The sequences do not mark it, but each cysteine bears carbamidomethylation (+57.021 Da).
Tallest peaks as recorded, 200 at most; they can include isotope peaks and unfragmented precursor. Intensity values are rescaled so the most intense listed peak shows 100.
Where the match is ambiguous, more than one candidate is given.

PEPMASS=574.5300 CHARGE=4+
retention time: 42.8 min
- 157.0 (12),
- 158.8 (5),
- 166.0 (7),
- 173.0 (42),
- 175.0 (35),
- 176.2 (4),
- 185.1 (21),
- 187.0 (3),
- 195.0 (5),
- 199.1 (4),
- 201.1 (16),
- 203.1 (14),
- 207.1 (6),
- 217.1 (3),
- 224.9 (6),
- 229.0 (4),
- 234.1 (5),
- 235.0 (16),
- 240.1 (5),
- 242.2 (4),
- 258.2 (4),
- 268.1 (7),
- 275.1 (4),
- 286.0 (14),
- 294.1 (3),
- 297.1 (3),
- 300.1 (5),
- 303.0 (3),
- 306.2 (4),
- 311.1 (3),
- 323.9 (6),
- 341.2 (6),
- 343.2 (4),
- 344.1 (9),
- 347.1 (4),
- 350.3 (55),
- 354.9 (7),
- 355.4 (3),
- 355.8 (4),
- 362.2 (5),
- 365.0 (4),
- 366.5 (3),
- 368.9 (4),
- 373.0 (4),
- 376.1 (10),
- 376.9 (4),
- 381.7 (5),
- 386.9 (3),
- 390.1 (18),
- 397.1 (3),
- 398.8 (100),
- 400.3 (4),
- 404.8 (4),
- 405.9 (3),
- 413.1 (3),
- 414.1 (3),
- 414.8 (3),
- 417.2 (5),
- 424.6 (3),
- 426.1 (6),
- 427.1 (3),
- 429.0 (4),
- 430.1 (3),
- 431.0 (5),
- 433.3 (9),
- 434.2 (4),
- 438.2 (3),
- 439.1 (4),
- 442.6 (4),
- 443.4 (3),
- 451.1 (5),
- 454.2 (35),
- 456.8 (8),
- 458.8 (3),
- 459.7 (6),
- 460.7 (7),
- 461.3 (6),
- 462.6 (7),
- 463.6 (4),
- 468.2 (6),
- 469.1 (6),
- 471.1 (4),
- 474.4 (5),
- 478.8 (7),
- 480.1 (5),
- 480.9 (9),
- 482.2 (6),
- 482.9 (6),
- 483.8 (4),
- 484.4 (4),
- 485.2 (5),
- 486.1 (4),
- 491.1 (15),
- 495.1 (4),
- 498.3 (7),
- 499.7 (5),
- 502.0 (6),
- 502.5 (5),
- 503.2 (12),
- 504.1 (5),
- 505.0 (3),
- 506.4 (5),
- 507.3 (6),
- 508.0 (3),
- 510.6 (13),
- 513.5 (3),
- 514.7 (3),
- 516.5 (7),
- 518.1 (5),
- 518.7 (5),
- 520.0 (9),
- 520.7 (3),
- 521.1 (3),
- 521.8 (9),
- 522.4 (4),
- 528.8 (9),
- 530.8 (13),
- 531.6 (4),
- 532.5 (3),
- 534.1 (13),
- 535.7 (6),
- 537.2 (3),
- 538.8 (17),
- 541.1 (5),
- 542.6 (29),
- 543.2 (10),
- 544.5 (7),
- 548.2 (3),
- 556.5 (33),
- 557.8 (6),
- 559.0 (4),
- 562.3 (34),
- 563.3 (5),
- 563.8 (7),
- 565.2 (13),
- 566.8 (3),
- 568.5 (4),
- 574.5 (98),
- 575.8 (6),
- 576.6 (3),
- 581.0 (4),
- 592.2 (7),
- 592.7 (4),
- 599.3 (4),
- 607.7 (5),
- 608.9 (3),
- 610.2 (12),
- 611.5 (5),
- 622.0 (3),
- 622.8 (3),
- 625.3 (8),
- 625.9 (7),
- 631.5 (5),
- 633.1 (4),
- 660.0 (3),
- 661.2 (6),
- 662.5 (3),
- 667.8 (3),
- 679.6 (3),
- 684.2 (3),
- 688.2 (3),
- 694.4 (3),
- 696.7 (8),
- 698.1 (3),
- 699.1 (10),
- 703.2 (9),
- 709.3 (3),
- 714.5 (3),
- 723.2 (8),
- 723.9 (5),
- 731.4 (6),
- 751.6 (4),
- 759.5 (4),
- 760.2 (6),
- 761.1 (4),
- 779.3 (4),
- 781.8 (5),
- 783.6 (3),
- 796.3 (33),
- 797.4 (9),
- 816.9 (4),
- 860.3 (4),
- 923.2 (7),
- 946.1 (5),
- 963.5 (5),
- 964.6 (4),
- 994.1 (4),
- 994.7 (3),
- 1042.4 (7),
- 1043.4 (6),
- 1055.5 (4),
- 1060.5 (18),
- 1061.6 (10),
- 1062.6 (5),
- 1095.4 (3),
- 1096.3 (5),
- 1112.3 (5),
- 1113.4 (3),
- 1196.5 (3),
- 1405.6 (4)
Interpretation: TTTTTASLIGVHGSGDPHADNSR
Confidence: almost certain, 99%
Also possible: -
Mods: none | Formula: C93H151N31O37 | Theoretical neutral mass: 2294.0887 Da | Cleavages seen: 11 of 22 | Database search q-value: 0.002 | Termini: one end was not made by the enzyme | Residues whose order the peaks leave open: T3-I9, G10-V11, S14-D16, N21-S22
Peak assignments: 398.8 [y7^2], 350.3 [y6^2], 175.0 [y1], 562.3 [y5], 796.3 [y7], 556.5 [y11^2], 185.1 [b2-H2O], 491.1 [y4], 203.1 [b2], 286.0 [b3-H2O], 157.0 [y1-H2O], 376.1 [y3], 699.1 [y6], 703.2 [y14^2], 797.4 [y7 isotope], 625.3 [y12^2], 563.3 [y5 isotope], 1112.3 [y11], 1405.6 [y14], 1055.5 [y10], 1113.4 [y11 isotope]

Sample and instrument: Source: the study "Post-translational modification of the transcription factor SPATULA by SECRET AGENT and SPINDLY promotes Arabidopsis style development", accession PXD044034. The sample material stems from Arabidopsis thaliana. The digesting enzyme was trypsin. Instrument used: Orbitrap Fusion. Fragmentation used: HCD. Low-resolution MS/MS; allow 0.5 m/z on fragment masses.